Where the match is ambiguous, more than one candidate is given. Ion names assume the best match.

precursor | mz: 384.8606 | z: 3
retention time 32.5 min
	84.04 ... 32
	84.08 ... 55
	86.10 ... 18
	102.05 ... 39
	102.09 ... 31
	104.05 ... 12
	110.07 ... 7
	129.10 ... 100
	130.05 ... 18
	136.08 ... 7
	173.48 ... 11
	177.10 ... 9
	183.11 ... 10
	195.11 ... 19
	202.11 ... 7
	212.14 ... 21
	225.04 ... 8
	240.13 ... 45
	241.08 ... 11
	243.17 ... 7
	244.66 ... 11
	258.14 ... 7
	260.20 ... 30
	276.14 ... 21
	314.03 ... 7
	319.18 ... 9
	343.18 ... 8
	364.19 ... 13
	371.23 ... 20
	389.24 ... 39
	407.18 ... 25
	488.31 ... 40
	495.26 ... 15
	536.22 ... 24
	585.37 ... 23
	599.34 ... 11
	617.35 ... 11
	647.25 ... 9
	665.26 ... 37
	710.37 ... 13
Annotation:
- y2, 260.20
- y3, 389.24
- y4, 488.31
- y4^2, 244.66
- y5, 617.35
- b2, 276.14
- b3, 407.18
- b4, 536.22
- b5, 665.26
- y2-NH3, 243.17
- y3-H2O, 371.23
- y5-H2O, 599.34
- b2-CH4SO, 212.14
- b3-CH4SO, 343.18
- b5-H2O, 647.25
- imm E-H2O, 84.04
- imm K-NH3, 84.08
- imm L/I, 86.10
- imm E, 102.05
- imm M, 104.05
Candidates:
1. KM(ox)MEEVEKL (very likely, 95%)
Modified residues: oxidation on M2
Theoretical neutral mass: 1151.5566 Da
Precursor error: +2.9 ppm
Intensity explained: 56%
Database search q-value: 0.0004
Observed mass: 1151.560 Da
Stretches of unproven order: K1-M2, K8-L9

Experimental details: The sample material stems from Homo sapiens. Digestion enzyme: none used. Acquired on Orbitrap Fusion with HCD.